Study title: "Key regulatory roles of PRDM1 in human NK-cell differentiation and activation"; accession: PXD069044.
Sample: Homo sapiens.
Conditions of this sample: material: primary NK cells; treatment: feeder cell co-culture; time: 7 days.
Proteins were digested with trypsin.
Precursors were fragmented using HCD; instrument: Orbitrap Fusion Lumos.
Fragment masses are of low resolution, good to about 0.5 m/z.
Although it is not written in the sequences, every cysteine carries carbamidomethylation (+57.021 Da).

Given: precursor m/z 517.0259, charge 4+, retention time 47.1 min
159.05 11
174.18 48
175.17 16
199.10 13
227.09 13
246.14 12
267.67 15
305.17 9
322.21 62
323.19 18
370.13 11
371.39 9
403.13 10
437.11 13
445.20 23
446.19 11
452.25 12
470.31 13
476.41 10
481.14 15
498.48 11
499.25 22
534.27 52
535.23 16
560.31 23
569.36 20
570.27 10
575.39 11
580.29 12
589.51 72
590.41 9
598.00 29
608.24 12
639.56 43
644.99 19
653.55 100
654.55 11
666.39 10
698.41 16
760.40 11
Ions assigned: 175.17 -> y1 +R, 322.21 -> y2 +F, 437.11 -> y3 +D, 534.27 -> y4 +P, 267.67 -> y4^2, 760.40 -> y6 +PE, 470.31 -> b4, 569.36 -> b5 +V, 698.41 -> b6 +E, 476.41 -> b8^2 +PR, 589.51 -> b10^2 +PE, 653.55 -> b11^2 +Q, 305.17 -> y2-NH3, 452.25 -> b4-H2O, 580.29 -> b10-H2O^2, 535.23 -> y4 iso1, 570.27 -> b5 iso1
Best hit: RLISVEPRPEQPEPDFR
Reliability: near certain, 99%
Chemical formula: C91H145N27O28
Matched intensity: 54%
Bonds covered: 10 of 16
Species: Homo sapiens
Precursor neutral mass: 2064.074 Da
Order not fixed by the main ion series: R1-S4, P7-R8, P9-E10, P12-E13